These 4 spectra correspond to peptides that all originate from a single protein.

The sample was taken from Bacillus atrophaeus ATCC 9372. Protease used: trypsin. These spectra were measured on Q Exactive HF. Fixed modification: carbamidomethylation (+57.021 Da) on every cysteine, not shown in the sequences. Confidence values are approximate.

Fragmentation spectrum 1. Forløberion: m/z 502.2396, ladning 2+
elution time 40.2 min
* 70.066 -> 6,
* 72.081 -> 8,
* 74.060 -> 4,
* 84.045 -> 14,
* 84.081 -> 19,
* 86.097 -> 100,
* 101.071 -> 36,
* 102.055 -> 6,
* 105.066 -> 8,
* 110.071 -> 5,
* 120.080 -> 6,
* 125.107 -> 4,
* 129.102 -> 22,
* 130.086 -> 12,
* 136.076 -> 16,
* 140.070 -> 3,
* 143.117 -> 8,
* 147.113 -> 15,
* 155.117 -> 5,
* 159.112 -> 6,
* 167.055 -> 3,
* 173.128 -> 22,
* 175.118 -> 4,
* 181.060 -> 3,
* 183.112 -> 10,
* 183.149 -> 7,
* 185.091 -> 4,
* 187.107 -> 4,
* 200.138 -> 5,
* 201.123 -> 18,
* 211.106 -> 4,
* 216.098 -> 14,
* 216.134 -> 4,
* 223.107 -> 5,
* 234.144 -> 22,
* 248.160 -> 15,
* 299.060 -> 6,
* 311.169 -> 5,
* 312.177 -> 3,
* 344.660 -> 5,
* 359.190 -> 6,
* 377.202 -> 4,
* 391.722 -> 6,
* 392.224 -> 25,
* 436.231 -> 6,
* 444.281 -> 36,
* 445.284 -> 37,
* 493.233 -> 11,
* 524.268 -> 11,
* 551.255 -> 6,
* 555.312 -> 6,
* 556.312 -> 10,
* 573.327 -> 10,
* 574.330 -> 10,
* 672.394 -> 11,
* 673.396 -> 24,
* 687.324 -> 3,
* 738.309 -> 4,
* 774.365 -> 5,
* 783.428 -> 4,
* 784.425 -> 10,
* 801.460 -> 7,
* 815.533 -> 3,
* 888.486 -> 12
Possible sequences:
1. QTSYFETK, very high
Labelled peaks: y1 = 147.113 | y2 = 248.160 | y3 = 377.202 | y4 = 524.268 | y6 = 774.365 | y1-H2O = 129.102 | y1-NH3 = 130.086 | y3-H2O = 359.190 | b6-H2O = 738.309 | a1 = 101.071 | prec-H2O 2+ = 493.233 | T immonium = 74.060 | E-H2O immonium = 84.045 | K-NH3 immonium = 84.081 | E immonium = 102.055 | F immonium = 120.080 | Y immonium = 136.076

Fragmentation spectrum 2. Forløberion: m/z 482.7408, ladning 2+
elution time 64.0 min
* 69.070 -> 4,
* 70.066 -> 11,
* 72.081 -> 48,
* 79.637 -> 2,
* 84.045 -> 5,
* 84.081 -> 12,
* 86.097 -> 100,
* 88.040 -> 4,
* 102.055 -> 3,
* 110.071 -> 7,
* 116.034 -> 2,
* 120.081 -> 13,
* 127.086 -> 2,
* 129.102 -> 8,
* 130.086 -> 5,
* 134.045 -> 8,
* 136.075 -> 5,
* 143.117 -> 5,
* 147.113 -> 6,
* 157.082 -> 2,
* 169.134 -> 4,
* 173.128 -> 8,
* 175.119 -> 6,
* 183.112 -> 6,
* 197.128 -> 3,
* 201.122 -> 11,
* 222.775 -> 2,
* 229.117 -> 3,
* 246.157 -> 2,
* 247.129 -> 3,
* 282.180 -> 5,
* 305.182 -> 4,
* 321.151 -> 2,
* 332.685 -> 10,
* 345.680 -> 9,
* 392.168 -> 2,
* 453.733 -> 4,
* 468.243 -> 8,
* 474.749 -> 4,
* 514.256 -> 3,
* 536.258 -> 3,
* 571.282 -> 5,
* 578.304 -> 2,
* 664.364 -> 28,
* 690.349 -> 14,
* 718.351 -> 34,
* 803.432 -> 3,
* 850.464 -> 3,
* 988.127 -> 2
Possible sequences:
1. LREDGFID, high
Labelled peaks: y1 = 134.045 | y2 = 247.129 | b4 = 514.256 | b5 = 571.282 | b6 = 718.351 | y1-H2O = 116.034 | y2-H2O = 229.117 | E-H2O immonium = 84.045 | L/I immonium = 86.097 | D immonium = 88.040 | E immonium = 102.055 | F immonium = 120.081
Probable co-eluting peptide: LSVPVYGTK, charge 2, m/z 482.28; its peaks: y1 = 147.113 | b2 = 201.122 | y3 = 305.182 | y4 = 468.243 | y6 = 664.364 | y8 = 850.464

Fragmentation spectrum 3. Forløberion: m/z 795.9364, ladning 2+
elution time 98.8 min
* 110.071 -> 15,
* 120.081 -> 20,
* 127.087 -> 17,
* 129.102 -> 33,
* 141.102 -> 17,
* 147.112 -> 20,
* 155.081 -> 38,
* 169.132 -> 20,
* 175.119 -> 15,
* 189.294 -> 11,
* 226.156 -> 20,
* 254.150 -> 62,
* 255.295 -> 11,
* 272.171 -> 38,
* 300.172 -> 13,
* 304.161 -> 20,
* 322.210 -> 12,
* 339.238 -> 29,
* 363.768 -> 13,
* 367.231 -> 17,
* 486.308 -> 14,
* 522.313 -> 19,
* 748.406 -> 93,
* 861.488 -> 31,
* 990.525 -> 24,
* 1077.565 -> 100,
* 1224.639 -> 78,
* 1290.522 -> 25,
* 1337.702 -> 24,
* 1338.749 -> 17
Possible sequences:
1. GPVLFSELPEHLPR, very high
Labelled peaks: y1 = 175.119 | y2 = 272.171 | y4 = 522.313 | y6 = 748.406 | y7 = 861.488 | y8 = 990.525 | y9 = 1077.565 | y10 = 1224.639 | y11 = 1337.702 | b2 = 155.081 | b3 = 254.150 | b4 = 367.231 | a2 = 127.087 | a3 = 226.156 | a4 = 339.238 | H immonium = 110.071 | F immonium = 120.081

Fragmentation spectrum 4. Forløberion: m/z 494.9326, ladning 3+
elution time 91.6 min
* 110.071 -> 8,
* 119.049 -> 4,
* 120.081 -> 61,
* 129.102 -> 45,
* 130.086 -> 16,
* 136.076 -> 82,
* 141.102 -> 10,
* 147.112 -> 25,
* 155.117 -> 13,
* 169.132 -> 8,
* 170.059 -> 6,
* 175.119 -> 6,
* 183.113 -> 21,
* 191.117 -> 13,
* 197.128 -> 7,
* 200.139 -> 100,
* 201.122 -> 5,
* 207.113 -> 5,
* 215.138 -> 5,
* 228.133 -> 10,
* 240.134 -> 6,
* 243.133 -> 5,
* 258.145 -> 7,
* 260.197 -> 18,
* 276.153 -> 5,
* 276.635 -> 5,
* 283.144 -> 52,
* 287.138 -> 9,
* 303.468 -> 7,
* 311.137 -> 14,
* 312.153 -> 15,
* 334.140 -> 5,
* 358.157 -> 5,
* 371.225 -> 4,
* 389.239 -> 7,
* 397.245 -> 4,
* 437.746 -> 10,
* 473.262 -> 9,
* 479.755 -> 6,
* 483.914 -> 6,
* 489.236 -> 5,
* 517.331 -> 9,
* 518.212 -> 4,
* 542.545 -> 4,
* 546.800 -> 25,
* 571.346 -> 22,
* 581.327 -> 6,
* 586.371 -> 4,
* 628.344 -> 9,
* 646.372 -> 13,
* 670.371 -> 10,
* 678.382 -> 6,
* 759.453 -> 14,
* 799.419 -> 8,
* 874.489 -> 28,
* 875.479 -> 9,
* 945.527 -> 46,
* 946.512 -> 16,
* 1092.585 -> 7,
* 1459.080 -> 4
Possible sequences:
1. NIYFADIEKLEK, very high
Labelled peaks: y1 = 147.112 | y2 = 276.153 | y3 = 389.239 | y4 = 517.331 | y5 = 646.372 | y6 = 759.453 | y7 = 874.489 | y7 2+ = 437.746 | y8 = 945.527 | y8 2+ = 473.262 | y9 = 1092.585 | y9 2+ = 546.800 | y10 2+ = 628.344 | b2 = 228.133 | y1-H2O = 129.102 | y1-NH3 = 130.086 | y2-H2O = 258.145 | y3-H2O = 371.225 | a2 = 200.139 | internal IE-CO = 215.138 | internal IE = 243.133 | internal YF-CO = 283.144 | internal YF = 311.137 | internal FAD = 334.140 | internal DIE = 358.157 | F immonium = 120.081 | Y immonium = 136.076

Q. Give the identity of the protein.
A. YtkD (BATR1942_13095, A0ABN3ZH54).

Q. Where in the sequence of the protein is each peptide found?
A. NIYFADIEKLEK (98-109), QTSYFETK (110-117), GPVLFSELPEHLPR (118-131), LREDGFID (151-158).

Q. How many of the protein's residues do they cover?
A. The peptides include 42 of the 158 residues of the protein (27%).